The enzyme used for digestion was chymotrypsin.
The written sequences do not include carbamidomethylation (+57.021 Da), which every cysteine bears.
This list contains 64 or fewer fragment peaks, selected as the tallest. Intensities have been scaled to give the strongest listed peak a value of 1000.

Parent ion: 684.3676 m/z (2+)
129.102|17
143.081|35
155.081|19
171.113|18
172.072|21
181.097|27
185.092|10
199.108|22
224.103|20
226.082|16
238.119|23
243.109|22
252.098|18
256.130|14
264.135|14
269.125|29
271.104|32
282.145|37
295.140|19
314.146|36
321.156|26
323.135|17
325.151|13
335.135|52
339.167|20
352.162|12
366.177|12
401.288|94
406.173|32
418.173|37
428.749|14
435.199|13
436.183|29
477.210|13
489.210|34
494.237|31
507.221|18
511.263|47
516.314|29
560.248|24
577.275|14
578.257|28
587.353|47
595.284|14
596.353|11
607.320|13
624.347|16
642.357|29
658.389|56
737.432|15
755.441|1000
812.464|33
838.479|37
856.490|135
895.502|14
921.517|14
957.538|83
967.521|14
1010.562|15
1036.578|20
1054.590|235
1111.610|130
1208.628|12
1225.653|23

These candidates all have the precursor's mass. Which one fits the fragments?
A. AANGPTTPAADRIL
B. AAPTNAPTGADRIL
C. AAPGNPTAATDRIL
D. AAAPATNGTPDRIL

Answer: A

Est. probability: 0.99
Interpreted peaks:
143.081 → b2
155.081 → int. GP
171.113 → int. PT-CO
172.072 → int. NG
181.097 → int. PT-H2O
199.108 → int. PT
238.119 → int. GPT-H2O
243.109 → int. ANG
256.130 → int. GPT
269.125 → int. NGP
314.146 → b4
401.288 → y3
428.749 → y8^2
494.237 → b6-H2O
511.263 → int. PAADR
516.314 → y4
587.353 → y5
595.284 → b7-H2O
624.347 → int. PAADRI
658.389 → y6
737.432 → y7-H2O
755.441 → y7
838.479 → y8-H2O
856.490 → y8
957.538 → y9
1036.578 → y10-H2O
1054.590 → y10
1111.610 → y11
1208.628 → y12-NH3
1225.653 → y12